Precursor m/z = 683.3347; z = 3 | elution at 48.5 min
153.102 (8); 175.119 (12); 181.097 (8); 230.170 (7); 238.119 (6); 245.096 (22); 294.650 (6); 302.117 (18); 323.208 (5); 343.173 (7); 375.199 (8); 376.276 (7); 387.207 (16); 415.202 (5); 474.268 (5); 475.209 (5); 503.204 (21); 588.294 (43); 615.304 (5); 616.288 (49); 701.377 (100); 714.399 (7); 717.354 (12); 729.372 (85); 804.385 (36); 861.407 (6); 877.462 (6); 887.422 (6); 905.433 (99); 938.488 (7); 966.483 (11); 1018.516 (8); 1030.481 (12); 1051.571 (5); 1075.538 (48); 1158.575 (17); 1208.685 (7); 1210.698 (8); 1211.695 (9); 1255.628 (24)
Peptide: ARDC(+57.02)LIPM(+15.99)GITSENVAER 95%
Chemical formula: C83H142N26O30S2
Share of listed intensity explained: 86%
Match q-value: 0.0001
Protein: 3-ketoacyl-CoA thiolase B, peroxisomal (Acaa1b, Q8VCH0)
Protein positions: 174-191
Organism: Mus musculus
Measured neutral mass: 2046.982 Da
Assigned peaks:
175.12: y1
245.10: internal-PM(+15.99)
302.12: internal-PM(+15.99)G
343.17: b3
375.20: y3
387.21: internal-C(+57.02)LI
415.20: internal-IPM(+15.99)G
474.27: y4
475.21: a4
503.20: b4
588.29: a5
616.29: b5
701.38: a6
717.35: y6
729.37: b6
804.39: y7
887.42: y8-18
905.43: y8
966.48: b9-64
1018.52: y9
1030.48: b9
1075.54: y10
1158.58: y11-64
1255.63: y12-64

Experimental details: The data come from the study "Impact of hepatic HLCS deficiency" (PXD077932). The biological material was derived from Mus musculus. Proteins were cut into peptides with trypsin. Mass spectrometer: Orbitrap Fusion Lumos. Fragmentation method: HCD.